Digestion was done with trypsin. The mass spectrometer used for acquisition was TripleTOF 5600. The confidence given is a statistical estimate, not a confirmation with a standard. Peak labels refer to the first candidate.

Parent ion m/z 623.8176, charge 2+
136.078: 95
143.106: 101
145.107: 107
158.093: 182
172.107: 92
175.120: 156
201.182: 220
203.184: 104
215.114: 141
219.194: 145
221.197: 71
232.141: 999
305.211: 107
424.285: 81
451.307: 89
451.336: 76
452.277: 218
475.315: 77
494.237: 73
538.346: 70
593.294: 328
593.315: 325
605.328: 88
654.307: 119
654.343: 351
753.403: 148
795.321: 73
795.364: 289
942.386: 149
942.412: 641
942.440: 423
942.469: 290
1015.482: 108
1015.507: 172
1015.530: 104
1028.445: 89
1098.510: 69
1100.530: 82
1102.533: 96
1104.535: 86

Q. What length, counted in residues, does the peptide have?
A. Its length is 8 residues.

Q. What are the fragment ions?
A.
y1 +R 175.120
y2 +G 232.141
y4 +FD 494.237
y7 +SDV 795.364
b1 +[+304.2054]-F 452.277
b3 +SD 654.343
b4 +V 753.403
b6 +FD 1015.507
y1-NH3 158.093
y2-NH3 215.114
a1 424.285
whole tag 305.211

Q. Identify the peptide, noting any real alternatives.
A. [+304.2054]-FSDVFDGR, firm, 99%

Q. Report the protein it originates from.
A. Eukaryotic translation initiation factor 2 alpha kinase 2 (EIF2AK2, A0ABI7XKS8), residues 494 to 501.

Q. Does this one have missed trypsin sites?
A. No, none.

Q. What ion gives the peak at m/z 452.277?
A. m/z 452.277 is assigned as b1, that is, the first residue (F), charge 1+.

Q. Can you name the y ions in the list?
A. y1, y2, y4 and y7.